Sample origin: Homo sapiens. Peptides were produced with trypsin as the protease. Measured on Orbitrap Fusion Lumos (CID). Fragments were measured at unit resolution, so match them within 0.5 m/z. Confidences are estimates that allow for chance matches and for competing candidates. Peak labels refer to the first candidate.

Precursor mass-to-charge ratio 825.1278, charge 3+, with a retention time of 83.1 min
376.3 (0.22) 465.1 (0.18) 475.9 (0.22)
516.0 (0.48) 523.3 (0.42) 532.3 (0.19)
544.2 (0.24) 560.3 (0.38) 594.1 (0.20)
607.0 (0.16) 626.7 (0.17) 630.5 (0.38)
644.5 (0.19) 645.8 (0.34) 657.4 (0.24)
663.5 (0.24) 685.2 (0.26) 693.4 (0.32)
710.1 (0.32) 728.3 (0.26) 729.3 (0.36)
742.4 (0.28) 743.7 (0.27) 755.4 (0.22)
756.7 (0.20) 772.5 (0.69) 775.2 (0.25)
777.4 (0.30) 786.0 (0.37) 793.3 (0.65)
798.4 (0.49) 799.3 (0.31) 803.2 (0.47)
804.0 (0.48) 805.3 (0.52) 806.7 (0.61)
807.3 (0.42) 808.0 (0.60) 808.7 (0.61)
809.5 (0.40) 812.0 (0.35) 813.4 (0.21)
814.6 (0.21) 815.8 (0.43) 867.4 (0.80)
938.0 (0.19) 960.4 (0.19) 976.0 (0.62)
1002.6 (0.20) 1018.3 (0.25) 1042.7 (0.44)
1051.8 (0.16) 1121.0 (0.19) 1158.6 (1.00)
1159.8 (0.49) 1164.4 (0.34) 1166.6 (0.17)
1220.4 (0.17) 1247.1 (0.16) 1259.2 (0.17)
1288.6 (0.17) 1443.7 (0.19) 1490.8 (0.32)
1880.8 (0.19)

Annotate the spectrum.
b11++ = 867.4, b13++ = 976.0, b5++ = 516.0, y14++ = 1042.7, y2 = 523.3, b3 = 560.3, b8++ = 693.4, b9++ = 728.3, y6 = 1018.3, y1 = 376.3, y8++ or y3 = 594.1, a5 = 1002.6, y10 = 1443.7, b7++ = 644.5, a3 = 532.3

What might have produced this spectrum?
(+229.16)-C(+57.02)GLIK(+229.16)PC(+57.02)PANYFAFK(+229.16), very strong

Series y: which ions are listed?
y1, y2, y6, y10 and y14.

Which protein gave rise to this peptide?
Protein FAM3D (FAM3D, Q96BQ1), residues 55 to 69.